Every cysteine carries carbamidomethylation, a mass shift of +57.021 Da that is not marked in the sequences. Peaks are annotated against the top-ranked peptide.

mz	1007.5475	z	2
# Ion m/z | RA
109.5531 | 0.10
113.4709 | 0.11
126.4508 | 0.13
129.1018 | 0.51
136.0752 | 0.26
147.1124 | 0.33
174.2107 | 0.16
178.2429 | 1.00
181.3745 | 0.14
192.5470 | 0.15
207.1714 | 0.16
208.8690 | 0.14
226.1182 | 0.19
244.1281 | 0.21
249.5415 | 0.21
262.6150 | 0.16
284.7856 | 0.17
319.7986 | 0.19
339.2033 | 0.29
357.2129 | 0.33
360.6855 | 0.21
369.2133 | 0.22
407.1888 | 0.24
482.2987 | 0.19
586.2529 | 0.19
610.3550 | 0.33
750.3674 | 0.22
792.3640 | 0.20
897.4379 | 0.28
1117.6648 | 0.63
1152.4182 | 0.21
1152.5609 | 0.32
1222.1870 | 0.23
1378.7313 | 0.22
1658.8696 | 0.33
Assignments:
y_1 147.1124
y_10 1117.6648
b_2 244.1281
b_3 357.2129
b_6 750.3674
b_7 897.4379
b_10 1152.5609
b_12 1378.7313
y_1-H2O 129.1018
b_2-H2O 226.1182
b_3-H2O 339.2033
internal PSAI 369.2133
internal PSAIL 482.2987
internal PSAILQ 610.3550
imm Y 136.0752
Proposed peptide: KDITEYFPSAILQYVVK - fairly confident
Modified residues: none
Chemical formula: C96H148N20O27
Theoretical neutral mass: 2013.0823 Da
Bonds covered: 7 of 16
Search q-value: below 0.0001
Protein match: Small ribosomal subunit protein uS9 (rpsI, A0A1P8JMN2)
Stretches of unproven order: K1-D2, T4-Y6, P8-A10, Q13-V16

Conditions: Origin (species): Prevotella intermedia ATCC 25611 = DSM 20706. The sample: strain: ATCC 25611; medium: brain-heart infusion and tryptic soy broth with hemin, vitamin K and cysteine; time: 24 h growth. Protein digestion was performed with trypsin. The instrument used was Orbitrap Fusion Lumos.